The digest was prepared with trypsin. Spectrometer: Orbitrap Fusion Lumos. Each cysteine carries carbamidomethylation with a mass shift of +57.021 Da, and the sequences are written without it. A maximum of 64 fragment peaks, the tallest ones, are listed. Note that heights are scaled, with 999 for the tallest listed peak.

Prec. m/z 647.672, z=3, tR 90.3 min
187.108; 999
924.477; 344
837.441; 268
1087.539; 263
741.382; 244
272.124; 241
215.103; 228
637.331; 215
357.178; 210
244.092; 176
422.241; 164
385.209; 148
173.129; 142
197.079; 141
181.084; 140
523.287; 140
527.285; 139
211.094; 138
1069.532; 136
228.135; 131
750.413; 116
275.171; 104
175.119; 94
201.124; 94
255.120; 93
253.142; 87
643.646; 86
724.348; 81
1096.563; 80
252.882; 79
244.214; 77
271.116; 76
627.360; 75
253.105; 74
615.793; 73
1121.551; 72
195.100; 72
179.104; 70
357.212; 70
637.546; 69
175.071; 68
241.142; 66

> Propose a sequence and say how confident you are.
1. DVGILNEIYSSLNTFQK (prob. 99%)

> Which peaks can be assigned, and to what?
internal SL-CO = 173.13, internal SS = 175.07, a2 = 187.11, internal SL = 201.12, b2 = 215.10, internal LN = 228.14, internal NE = 244.09, y4-H2O^2 = 253.14, b3 = 272.12, y2 = 275.17, internal LNE = 357.18, a4 = 357.21, b4 = 385.21, y3 = 422.24, y4 = 523.29, y5 = 637.33, b7-NH3 = 724.35, b7 = 741.38, y6 = 750.41, y7 = 837.44, y8 = 924.48, y9-H2O = 1069.53, y9 = 1087.54

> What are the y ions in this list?
y2, y3, y4, y5, y6, y7, y8 and y9.

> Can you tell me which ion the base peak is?
m/z 187.108 is assigned as a2, that is, the first 2 residues (DV), charge 1+, minus CO.

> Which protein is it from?
Vacular protein sorting 33A, putative (EHI_135210, C4M107), residues 546 to 562.